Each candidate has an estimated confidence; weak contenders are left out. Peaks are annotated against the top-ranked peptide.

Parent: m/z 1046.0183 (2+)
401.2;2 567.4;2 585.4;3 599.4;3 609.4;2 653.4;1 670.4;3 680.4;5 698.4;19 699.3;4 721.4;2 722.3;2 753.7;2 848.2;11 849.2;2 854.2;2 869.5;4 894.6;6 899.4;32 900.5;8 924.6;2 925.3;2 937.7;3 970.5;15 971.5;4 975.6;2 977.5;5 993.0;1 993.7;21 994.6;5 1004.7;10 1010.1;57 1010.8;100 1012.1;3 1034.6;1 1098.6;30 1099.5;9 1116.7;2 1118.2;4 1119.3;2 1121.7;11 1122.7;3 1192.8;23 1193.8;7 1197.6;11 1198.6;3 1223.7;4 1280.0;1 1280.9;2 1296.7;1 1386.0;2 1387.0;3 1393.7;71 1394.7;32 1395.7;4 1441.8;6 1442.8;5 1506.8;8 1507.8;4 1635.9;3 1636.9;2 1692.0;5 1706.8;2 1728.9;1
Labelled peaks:
m/z 899.4: y7
m/z 970.5: y8
m/z 1098.6: y10
m/z 1197.6: y11
m/z 599.4: y11 2+
m/z 1393.7: y13
m/z 1506.8: y14
m/z 1635.9: y15
m/z 585.4: b6
m/z 698.4: b7
m/z 894.6: b9
m/z 993.7: b10
m/z 1121.7: b12
m/z 1192.8: b13
m/z 1728.9: b17
m/z 567.4: b6-H2O
m/z 680.4: b7-H2O
m/z 975.6: b10-H2O
m/z 670.4: a7
m/z 699.3: b7 M+1
m/z 900.5: y7 M+1
m/z 971.5: y8 M+1
m/z 994.6: b10 M+1
m/z 1099.5: y10 M+1
m/z 1122.7: b12 M+1
m/z 1193.8: b13 M+1
m/z 1198.6: y11 M+1
m/z 1394.7: y13 M+1
m/z 1507.8: y14 M+1
m/z 1636.9: y15 M+1
Candidate sequences:
1. GVDIAELPVVGAAPEYM(+15.99)SEK (0.99)
Modified residues: oxidation on M17 | Theoretical neutral mass: 2090.0242 Da | Precursor mass error: -1.0 ppm | Matched intensity: 58% | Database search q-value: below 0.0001

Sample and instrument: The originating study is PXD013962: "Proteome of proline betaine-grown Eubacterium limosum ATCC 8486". The analysed material came from Eubacterium limosum. Experimental condition: strain: ATCC 8486; material: cells; medium: defined medium with 50 mM proline betaine; treatment: growth substrate proline betaine. enzyme=trypsin. Data acquired on Orbitrap Fusion. Fragment masses are of low resolution, good to about 0.5 m/z.